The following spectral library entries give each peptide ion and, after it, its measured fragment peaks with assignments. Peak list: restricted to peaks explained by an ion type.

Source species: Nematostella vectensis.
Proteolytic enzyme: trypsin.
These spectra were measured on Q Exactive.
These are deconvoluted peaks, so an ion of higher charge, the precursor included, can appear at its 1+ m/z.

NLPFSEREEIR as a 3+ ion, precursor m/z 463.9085
x 120.081 rel 33 label imm(F)
x 158.092 rel 12 label y1-NH3
x 175.119 rel 68 label y1
x 200.139 rel 278 label a2
x 217.133 rel 35 label int. PF-CO
x 228.134 rel 38 label b2
x 245.128 rel 13 label int. PF
x 288.203 rel 118 label y2
x 459.735 rel 42 label y7^2+
x 702.389 rel 16 label y5
x 901.435 rel 18 label y7-NH3
x 1048.515 rel 11 label y8-NH3
x 1065.531 rel 161 label y8
x 1145.560 rel 62 label y9-NH3
x 1162.584 rel 999 label y9
Reliability: 0.99

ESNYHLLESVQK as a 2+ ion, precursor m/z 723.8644
x 101.071 rel 164 label imm(Q)
x 110.071 rel 211 label imm(H)
x 129.102 rel 999 label y1-H2O
x 130.086 rel 221 label y1-NH3
x 136.076 rel 230 label imm(Y)
x 147.113 rel 343 label y1
x 257.160 rel 194 label y2-H2O
x 258.145 rel 283 label y2-NH3
x 275.170 rel 353 label y2
x 313.114 rel 139 label b3-H2O
x 331.122 rel 119 label b3
x 590.321 rel 203 label y5
x 603.256 rel 104 label a5
x 613.235 rel 150 label b5-H2O
x 631.247 rel 169 label b5
x 659.342 rel 102 label y11^2+
x 703.398 rel 274 label y6
x 726.317 rel 152 label b6-H2O
x 744.327 rel 212 label b6
x 816.480 rel 408 label y7
x 839.409 rel 112 label b7-H2O
x 857.417 rel 145 label b7
x 953.539 rel 307 label y8
x 968.458 rel 57 label b8-H2O
x 1055.484 rel 247 label b9-H2O
x 1073.494 rel 115 label b9
x 1154.546 rel 160 label b10-H2O
x 1230.661 rel 83 label y10
Reliability: 0.99

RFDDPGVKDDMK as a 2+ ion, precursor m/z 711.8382
x 104.053 rel 18 label imm(M)
x 129.102 rel 138 label y1-H2O
x 130.086 rel 24 label y1-NH3
x 147.113 rel 54 label y1
x 260.142 rel 23 label y2-H2O
x 278.153 rel 148 label y2
x 393.179 rel 42 label y3
x 402.176 rel 13 label b3-NH3
x 419.203 rel 75 label b3
x 490.196 rel 19 label y4-H2O
x 497.270 rel 10 label int. PGVKD
x 508.207 rel 42 label y4
x 515.750 rel 11 label b9^2+
x 517.203 rel 33 label b4-NH3
x 534.230 rel 551 label b4
x 612.298 rel 37 label int. PGVKDD
x 636.303 rel 31 label y5
x 638.788 rel 12 label b11^2+
x 688.298 rel 13 label b6
x 759.376 rel 24 label a7
x 787.374 rel 68 label b7
x 871.434 rel 44 label y8-H2O
x 889.443 rel 276 label y8
x 915.464 rel 31 label b8
x 1004.470 rel 15 label y9
x 1030.496 rel 33 label b9
x 1145.521 rel 150 label b10
x 1422.667 rel 999 label parent
Reliability: 0.99